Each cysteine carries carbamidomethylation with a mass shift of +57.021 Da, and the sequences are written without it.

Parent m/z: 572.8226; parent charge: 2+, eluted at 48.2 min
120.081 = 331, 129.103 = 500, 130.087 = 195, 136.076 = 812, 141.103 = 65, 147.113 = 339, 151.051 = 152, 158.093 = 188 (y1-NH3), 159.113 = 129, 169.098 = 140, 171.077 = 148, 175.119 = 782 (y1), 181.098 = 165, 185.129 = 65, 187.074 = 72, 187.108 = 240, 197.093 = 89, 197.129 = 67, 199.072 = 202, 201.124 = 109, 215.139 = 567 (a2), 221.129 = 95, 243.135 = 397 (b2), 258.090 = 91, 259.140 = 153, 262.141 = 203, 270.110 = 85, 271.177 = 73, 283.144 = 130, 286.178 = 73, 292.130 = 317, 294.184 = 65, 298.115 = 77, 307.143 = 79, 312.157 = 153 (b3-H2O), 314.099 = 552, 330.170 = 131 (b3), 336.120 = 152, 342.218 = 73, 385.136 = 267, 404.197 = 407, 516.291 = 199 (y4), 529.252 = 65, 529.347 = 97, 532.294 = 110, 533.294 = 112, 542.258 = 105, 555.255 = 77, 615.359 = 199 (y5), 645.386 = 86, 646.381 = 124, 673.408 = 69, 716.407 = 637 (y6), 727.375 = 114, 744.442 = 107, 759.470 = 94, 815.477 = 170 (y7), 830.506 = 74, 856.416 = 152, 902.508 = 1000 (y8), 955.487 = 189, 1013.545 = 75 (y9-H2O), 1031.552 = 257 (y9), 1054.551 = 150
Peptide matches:
- IESVTVQNVR: almost certain
Molecular formula: C48H85N15O17 | Calculated mass: 1143.6248 Da | Cleavages seen: 7 of 9 | Source protein: Mitochondrial-processing peptidase subunit beta (A0A8R2GE06) | Position in protein: 419-428 | Species: Bombyx mori | Residues whose order the peaks leave open: Q7-V9

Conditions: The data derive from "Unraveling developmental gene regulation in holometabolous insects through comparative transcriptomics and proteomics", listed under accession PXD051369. Taxon: Bombyx mori. Experimental condition: material: whole animal; time: pupa, day 3 post-pupation; stage: pupa. Protein digestion was performed with trypsin. The fragmentation method was HCD, and the measurements were made on Orbitrap Exploris 480.